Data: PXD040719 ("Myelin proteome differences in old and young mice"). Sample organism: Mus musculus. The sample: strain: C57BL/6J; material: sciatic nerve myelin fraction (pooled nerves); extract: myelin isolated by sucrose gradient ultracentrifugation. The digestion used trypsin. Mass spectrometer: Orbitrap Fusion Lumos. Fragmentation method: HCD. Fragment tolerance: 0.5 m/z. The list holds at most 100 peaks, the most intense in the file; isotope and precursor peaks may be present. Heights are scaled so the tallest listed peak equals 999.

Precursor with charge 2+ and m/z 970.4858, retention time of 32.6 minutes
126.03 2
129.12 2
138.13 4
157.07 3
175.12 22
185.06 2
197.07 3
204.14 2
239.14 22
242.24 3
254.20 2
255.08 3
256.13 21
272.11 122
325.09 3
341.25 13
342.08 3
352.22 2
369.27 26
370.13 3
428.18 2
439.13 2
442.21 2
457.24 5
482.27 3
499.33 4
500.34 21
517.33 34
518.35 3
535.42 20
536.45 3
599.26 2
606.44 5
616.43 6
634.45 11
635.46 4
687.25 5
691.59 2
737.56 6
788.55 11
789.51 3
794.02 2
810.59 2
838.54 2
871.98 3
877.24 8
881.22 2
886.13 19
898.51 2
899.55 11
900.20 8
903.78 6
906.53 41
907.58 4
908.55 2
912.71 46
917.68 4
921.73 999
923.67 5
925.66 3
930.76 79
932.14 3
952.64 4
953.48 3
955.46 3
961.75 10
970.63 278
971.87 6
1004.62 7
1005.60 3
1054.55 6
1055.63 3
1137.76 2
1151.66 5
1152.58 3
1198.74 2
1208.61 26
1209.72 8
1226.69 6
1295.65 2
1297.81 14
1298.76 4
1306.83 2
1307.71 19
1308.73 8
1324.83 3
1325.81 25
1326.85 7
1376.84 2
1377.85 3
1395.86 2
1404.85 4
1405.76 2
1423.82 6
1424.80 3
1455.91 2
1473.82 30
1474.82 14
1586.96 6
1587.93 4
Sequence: VRLPS[+79.9663]VGFSETAVPGSTR
Confidence in the match: good
Chemical formula: C81H135N24O29P
Theoretical neutral mass: 1938.9564 Da
Precursor mass error: +0.3 ppm
Share of listed intensity explained: 59%
Neutral mass: 1938.957 Da
Residues whose order the peaks leave open: V1-R2, P4-V6, G7-V13, P14-T17
Ion assignments: 175.12 [y1] | 239.14 [b2-NH3] | 256.13 [b2] | 369.27 [b3] | 370.13 [b3 isotope] | 500.34 [y5-NH3] | 517.33 [y5] | 518.35 [y5 isotope] | 535.42 [b5-H3PO4] | 536.45 [b5-H3PO4 isotope] | 634.45 [b6-H3PO4] | 635.46 [b6-H3PO4 isotope] | 838.54 [b8-H3PO4] | 921.73 [p-H3PO4++] | 1208.61 [y12] | 1209.72 [y12 isotope] | 1226.69 [b12-H3PO4] | 1325.81 [b13-H3PO4] | 1326.85 [b13-H3PO4 isotope] | 1473.82 [y15-H3PO4] | 1474.82 [y15-H3PO4 isotope]